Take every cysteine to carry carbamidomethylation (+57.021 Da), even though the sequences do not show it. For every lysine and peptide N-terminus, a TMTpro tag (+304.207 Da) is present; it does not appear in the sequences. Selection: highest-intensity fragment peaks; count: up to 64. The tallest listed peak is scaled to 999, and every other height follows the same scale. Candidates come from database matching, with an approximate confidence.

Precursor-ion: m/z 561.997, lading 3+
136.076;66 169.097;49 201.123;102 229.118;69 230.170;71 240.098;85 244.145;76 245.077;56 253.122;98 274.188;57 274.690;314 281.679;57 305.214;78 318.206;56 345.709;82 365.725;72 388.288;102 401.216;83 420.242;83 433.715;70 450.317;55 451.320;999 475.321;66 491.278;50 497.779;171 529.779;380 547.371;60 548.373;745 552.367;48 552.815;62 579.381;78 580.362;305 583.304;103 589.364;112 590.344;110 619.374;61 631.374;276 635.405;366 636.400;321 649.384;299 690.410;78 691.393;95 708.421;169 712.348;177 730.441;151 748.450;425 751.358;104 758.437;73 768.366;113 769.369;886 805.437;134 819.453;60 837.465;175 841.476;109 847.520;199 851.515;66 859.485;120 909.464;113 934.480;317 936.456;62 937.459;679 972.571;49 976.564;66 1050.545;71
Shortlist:
- SGISVVEQEK, probability 99%
Modified residues: only the fixed ones
Formula: C61[13C]14H128N14[15N]4O24
Intensity explained: 33%
Cleavages seen: 6 of 9
From protein: Gamma-enolase (Eno2, P17183)
Position in protein: 80-89
Species: Mus musculus
Precursor neutral mass: 1682.969 Da
Cleavage: one end was not made by the enzyme
Assigned peaks:
- y1, 451.320
- y2, 580.362
- y3, 708.421
- y4, 837.465
- b4, 649.384
- b5, 748.450
- b6, 847.520
- b7, 976.564
- y2-H2O^2, 281.679
- y3-H2O, 690.410
- y3-NH3, 691.393
- y3-H2O^2, 345.709
- y4-H2O, 819.453
- y7-H2O^2, 552.815
- b4-H2O, 631.374
- b5-H2O, 730.441
- intact tag, 305.214

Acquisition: The sample under study is from Mus musculus. Sample conditions: extract: streptavidin-enriched biotinylated proteins; fraction: fraction 5. enzyme=trypsin. Spectra were acquired by HCD fragmentation.